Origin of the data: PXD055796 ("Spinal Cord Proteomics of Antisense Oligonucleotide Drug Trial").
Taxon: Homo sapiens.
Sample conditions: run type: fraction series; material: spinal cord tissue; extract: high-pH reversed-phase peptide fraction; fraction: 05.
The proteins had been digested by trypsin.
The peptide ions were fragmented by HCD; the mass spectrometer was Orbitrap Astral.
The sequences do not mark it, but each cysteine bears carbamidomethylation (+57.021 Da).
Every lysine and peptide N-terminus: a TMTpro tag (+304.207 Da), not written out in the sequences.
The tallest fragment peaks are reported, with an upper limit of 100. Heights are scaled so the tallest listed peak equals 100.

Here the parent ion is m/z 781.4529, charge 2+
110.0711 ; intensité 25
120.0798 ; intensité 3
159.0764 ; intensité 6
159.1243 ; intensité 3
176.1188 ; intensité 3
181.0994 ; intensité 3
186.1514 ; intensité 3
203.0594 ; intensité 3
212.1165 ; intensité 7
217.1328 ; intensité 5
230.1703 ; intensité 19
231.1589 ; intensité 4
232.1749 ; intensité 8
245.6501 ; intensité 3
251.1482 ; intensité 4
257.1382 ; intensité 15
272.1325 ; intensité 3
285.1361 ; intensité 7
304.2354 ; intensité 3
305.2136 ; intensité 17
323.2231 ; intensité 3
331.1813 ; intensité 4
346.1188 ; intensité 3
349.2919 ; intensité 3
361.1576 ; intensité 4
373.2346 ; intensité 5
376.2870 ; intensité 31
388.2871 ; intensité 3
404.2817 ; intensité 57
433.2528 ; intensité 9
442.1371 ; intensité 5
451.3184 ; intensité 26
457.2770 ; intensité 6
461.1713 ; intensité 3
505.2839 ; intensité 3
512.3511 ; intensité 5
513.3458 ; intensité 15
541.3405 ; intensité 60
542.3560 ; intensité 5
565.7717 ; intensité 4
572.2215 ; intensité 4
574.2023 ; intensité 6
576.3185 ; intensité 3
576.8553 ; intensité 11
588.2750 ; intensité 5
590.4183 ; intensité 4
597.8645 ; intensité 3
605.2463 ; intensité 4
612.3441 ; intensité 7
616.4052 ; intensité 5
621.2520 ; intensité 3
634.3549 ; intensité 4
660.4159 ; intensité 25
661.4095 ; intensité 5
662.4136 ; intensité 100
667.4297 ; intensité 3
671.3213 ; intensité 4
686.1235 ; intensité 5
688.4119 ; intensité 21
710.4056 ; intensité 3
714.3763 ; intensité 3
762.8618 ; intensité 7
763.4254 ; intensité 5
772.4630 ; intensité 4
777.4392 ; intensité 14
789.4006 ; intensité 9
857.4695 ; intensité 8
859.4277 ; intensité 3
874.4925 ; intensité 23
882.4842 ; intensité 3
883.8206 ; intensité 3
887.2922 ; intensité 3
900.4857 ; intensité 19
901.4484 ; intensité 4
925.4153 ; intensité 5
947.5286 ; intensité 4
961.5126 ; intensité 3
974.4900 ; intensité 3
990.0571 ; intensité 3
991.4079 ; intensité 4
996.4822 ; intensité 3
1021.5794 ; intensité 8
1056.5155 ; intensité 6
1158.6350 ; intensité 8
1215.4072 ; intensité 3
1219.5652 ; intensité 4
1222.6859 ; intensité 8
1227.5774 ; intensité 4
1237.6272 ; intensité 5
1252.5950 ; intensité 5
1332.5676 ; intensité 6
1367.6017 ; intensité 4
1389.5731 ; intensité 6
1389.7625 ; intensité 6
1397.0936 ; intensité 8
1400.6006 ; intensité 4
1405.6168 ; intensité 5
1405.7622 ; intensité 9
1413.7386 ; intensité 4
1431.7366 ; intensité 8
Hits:
1) VHFPDPNK (0.99)
Elemental formula: C60[13C]14H114N14[15N]4O18
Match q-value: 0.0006
Peak assignments:
* 451.3184 = y(1)
* 662.4136 = y(3)
* 777.4392 = y(4)
* 874.4925 = y(5)
* 404.2817 = b(1)
* 541.3405 = b(2)
* 688.4119 = b(3)
* 900.4857 = b(5)
* 857.4695 = y(5)-NH3
* 882.4842 = b(5)-H2O
* 376.2870 = a(1)
* 513.3458 = a(2)
* 660.4159 = a(3)
* 257.1382 = int HF-CO
* 285.1361 = int HF
* 110.0711 = imm(H)
* 120.0798 = imm(F)
* 305.2136 = intact tag